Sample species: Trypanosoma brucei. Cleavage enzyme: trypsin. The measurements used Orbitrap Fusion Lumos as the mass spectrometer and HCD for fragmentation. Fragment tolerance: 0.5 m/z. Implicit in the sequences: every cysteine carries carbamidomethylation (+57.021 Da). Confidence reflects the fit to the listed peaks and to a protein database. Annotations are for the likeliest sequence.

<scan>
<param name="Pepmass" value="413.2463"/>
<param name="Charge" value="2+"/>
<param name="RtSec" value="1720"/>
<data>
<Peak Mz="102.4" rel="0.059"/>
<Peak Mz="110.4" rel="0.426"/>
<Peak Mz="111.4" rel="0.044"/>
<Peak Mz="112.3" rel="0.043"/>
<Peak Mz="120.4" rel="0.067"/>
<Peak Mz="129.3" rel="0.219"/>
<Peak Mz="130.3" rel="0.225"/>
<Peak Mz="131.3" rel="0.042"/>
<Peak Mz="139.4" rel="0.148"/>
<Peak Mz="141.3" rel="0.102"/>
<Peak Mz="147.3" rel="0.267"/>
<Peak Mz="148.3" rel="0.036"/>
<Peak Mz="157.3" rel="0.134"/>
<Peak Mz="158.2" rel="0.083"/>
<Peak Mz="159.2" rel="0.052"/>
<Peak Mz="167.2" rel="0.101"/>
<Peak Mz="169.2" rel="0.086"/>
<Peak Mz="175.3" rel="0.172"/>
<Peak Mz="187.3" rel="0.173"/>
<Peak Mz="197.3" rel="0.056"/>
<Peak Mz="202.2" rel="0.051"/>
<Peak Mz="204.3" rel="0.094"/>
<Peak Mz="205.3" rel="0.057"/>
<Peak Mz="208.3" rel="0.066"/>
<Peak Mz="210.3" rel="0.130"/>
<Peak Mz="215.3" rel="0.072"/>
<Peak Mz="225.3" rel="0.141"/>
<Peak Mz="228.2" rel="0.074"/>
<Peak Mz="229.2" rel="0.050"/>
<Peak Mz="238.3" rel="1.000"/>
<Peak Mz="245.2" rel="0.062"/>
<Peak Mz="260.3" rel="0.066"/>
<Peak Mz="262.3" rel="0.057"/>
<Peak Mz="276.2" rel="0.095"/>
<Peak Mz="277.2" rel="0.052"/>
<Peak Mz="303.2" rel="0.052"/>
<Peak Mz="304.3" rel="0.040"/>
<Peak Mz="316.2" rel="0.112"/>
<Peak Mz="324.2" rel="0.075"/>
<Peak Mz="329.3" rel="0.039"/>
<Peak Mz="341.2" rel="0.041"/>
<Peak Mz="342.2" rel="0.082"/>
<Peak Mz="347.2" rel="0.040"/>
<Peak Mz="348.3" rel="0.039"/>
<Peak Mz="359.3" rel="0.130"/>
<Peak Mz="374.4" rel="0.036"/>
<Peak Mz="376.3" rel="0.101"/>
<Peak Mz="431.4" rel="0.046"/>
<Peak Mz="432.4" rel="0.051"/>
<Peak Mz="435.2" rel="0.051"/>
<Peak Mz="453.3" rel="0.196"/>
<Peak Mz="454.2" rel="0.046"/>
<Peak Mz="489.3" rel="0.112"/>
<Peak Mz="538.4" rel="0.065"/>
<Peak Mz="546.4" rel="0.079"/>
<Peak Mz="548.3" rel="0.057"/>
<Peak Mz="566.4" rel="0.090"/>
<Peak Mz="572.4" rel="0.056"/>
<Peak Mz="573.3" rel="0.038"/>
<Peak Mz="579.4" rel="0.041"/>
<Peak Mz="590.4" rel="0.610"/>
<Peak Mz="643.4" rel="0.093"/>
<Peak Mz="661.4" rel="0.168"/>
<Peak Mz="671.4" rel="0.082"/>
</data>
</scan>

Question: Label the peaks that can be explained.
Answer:
- y1, 147.3
- y2, 260.3
- b2, 225.3
- b3, 324.2
- b4, 453.3
- b5, 566.4
- y1-H2O, 129.3
- y6-NH3, 671.4
- b4-H2O, 435.2
- b5-H2O, 548.3
- b6-H2O, 661.4
- a2, 197.3
- b4 13C, 454.2

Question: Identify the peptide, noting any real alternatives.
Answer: HSVELLK
Confidence in the match: 95%